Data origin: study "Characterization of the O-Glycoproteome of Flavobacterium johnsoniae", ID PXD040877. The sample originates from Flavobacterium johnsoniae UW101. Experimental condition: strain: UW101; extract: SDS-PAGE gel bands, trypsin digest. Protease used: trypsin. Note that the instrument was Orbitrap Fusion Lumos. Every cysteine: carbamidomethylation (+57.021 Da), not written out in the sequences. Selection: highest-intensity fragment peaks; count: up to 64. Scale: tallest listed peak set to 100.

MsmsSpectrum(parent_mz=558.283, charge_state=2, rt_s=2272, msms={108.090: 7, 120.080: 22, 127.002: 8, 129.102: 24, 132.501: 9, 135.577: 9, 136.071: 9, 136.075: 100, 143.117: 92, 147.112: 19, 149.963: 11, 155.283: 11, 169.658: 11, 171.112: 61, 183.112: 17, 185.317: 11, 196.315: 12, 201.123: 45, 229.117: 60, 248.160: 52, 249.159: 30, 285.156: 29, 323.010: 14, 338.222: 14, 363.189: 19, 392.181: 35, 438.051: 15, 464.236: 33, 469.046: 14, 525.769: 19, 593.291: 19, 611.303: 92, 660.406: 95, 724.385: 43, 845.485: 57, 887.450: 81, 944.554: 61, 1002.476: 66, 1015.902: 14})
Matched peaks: 136.08 [Y immonium]; 611.30 [y5]; 887.45 [y7]; 1002.48 [y8]; 229.12 [b2]; 248.16 [y2]; 201.12 [a2]; 724.39 [y6]; 392.18 [b3]; 464.24 [y4]; 129.10 [y1-H2O]; 120.08 [F immonium]; 147.11 [y1]; 593.29 [y5-H2O]; 363.19 [y3]
Interpretation: IDYIFTDTK
Probability: 99%
Formula: C52H78N10O17; Theoretical neutral mass: 1114.5546 Da; Matched intensity: 53%; Cleavages seen: 8 of 8; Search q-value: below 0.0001; Taxon: Flavobacterium johnsoniae; Neutral mass: 1114.551 Da; Order not fixed by the main ion series: none